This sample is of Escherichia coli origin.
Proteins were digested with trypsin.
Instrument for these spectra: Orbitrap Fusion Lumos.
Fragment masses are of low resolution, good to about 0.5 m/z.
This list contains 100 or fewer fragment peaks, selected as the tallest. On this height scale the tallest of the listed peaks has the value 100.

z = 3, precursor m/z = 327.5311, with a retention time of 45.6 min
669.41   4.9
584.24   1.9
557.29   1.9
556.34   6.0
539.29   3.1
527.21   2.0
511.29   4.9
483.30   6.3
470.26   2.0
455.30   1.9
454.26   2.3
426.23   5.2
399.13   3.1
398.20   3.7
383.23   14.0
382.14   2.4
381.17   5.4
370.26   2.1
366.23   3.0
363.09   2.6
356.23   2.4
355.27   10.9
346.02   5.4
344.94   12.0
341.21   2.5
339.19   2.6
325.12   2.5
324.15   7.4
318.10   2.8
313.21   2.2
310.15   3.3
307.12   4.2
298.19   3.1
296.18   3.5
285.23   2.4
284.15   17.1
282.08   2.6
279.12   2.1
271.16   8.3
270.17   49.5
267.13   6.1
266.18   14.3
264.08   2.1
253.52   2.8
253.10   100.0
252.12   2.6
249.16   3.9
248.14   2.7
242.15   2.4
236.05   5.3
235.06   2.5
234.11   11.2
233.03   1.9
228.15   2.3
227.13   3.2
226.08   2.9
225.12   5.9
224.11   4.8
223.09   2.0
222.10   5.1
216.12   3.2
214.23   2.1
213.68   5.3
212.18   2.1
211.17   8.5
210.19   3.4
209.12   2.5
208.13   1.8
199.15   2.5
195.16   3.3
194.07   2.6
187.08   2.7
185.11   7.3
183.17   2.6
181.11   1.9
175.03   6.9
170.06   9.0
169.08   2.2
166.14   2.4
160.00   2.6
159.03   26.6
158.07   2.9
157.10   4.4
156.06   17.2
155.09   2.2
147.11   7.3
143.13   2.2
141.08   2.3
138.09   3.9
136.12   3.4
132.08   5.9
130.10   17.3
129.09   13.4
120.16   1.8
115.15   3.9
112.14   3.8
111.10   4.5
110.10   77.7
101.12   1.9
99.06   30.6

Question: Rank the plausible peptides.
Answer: LRLAGWHK
Match confidence: very strong

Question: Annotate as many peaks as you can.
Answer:
- immonium H, 110.10
- y1-H2O, 129.09
- y1-NH3, 130.10
- y1, 147.11
- immonium W, 159.03
- b2-NH3, 253.10
- y2-H2O, 266.18
- b2, 270.17
- y2, 284.15
- a3, 355.27
- b3, 383.23
- b4, 454.26
- b5, 511.29
- y4, 527.21

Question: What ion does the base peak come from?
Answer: m/z 253.10 is labelled b2-NH3, which refers to the first 2 residues (LR), charge 1+ after loss of ammonia.